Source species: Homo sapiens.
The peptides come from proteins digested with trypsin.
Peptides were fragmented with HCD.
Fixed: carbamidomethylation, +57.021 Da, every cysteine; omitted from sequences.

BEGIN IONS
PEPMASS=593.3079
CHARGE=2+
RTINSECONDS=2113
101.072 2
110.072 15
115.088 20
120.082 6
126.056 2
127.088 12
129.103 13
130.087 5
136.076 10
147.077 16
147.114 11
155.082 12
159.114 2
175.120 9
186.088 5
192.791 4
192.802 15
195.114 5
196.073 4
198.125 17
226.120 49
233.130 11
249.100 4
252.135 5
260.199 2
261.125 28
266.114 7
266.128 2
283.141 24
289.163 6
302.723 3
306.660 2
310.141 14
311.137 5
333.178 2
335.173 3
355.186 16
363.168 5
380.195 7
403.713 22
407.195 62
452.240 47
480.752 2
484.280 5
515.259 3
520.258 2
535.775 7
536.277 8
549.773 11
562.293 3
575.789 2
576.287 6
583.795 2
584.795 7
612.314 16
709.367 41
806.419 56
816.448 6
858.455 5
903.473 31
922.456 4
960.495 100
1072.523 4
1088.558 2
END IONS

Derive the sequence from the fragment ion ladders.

The precursor is at m/z 593.3079, its charge is 2+, and its neutral mass is 1184.601 Da.

y series, C-terminal residue first, counted from water plus a proton (19.018):
y1 175.120: +156.102 = R
y(n) 289.163: +114.043 = possibly N, or G + G
y(n) 515.259: +226.096 = possibly E + P
y(n) 612.314: +97.055 = P
y(n) 709.367: +97.053 = P
y(n) 806.419: +97.052 = P
y(n) 903.473: +97.054 = P
y(n) 960.495: +57.022 = G
y(n) 1088.558: +128.063 = Q
Gap between the last y ion and the whole peptide (MH+): 97.05 = P

Stepping through the b ions from the N-terminus, beginning from a proton (1.007):
b2 226.120: +225.113 = possibly P + Q
b3 283.141: +57.021 = G
b4 380.195: +97.054 = P

Reading, N- to C-terminus: PQGPPPP<gap 226.096><gap 114.043>R (unresolved stretches are given as masses).

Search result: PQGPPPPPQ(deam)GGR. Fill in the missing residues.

226.096 = PQ(deam) (calculated 226.095)
114.043 = GG (calculated 114.043)
Calculated mass 1184.594 Da; observed 1184.601 Da.

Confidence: very strong, 99%
Explained peaks:
m/z 101.072: Q immonium
m/z 127.088: int. GP-CO
m/z 155.082: int. GP
m/z 175.120: y1
m/z 186.088: int. QG
m/z 195.114: int. PP
m/z 198.125: a2
m/z 226.120: b2
m/z 252.135: int. GPP
m/z 266.114: b3-NH3
m/z 283.141: b3
m/z 289.163: y3
m/z 306.660: y6²⁺
m/z 355.186: y7²⁺
m/z 363.168: b4-NH3
m/z 380.195: b4
m/z 403.713: y8²⁺
m/z 452.240: y9²⁺
m/z 480.752: y10²⁺
m/z 515.259: y5
m/z 584.795: parent-NH3²⁺
m/z 612.314: y6
m/z 709.367: y7
m/z 806.419: y8
m/z 903.473: y9
m/z 960.495: y10
m/z 1088.558: y11